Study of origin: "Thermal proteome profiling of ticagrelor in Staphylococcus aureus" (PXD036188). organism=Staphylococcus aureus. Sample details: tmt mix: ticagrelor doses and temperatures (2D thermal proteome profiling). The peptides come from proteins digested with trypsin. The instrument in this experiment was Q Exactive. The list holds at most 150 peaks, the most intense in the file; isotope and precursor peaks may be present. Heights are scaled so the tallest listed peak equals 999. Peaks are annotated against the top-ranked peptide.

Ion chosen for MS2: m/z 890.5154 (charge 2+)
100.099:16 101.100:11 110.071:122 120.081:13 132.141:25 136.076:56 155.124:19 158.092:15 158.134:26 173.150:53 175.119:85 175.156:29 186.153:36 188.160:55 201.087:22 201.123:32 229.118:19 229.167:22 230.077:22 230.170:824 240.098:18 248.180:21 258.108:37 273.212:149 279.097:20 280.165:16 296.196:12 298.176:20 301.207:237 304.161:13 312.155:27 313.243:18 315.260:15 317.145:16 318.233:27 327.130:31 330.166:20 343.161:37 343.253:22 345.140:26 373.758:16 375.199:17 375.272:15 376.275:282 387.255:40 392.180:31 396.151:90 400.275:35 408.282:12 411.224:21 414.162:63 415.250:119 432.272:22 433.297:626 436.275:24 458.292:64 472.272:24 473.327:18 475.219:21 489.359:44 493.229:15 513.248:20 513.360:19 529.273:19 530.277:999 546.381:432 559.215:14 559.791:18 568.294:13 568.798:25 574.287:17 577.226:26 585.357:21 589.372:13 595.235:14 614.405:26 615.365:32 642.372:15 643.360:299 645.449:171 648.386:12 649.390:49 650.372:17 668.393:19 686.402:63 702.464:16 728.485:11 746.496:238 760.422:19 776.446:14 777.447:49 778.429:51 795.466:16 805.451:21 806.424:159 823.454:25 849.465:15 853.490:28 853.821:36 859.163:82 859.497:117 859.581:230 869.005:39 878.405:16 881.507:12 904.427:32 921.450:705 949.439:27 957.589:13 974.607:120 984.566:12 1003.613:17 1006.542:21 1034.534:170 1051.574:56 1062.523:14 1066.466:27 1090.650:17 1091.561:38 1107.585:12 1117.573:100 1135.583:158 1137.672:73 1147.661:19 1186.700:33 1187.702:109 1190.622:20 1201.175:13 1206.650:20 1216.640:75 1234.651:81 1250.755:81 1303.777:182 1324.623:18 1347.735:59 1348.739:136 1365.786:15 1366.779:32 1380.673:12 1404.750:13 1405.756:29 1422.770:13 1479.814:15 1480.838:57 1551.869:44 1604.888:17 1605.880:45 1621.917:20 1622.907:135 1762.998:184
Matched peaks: 376.28 (y1 +K(tmt)), 433.30 (y2 +G), 546.38 (y3 +I), 645.45 (y4 +V), 746.50 (y5 +T), 859.58 (y6 +I), 974.61 (y7 +D), 1137.67 (y8 +Y), 1250.76 (y9 +L), 1365.79 (y10 +D), 1479.81 (y11 +N), 301.21 (b1 +(tmt)-A), 415.25 (b2 +N), 530.28 (b3 +D), 643.36 (b4 +L), 806.42 (b5 +Y), 921.45 (b6 +D), 1034.53 (b7 +I), 1135.58 (b8 +T), 1234.65 (b9 +V), 1347.74 (b10 +I), 1404.75 (b11 +G), 728.49 (y5-H2O), 957.59 (y7-NH3), 513.25 (b3-NH3), 904.43 (b6-NH3), 1117.57 (b8-H2O), 1216.64 (b9-H2O), 273.21 (a1), 387.26 (a2), 615.37 (a4), 778.43 (a5), 1006.54 (a7), 1107.59 (a8), 1206.65 (a9), 881.51 (precursor-H2O++), 201.12 (internal-TV), 229.12 (internal-DL), 230.08 (internal-ND), 279.10 (internal-YD), 312.16 (internal-DIT-H2O), 330.17 (internal-DIT), 343.16 (internal-NDL), 392.18 (internal-DLY), 493.23 (internal-YDIT), 136.08 (Y immonium), 230.17 (cleaved tag)
Top candidate: (tmt)-ANDLYDITVIGK(tmt)
Chance of being right: 99%
PTMs: a TMT 6/10/11-plex tag on the N-terminus and a TMT 6/10/11-plex tag on K12
Molecular formula: C75[13C]8H136N16[15N]2O24
Error: -1.2 ppm
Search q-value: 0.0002
Neutral mass: 1779.016 Da
Order not shown by the fragments: none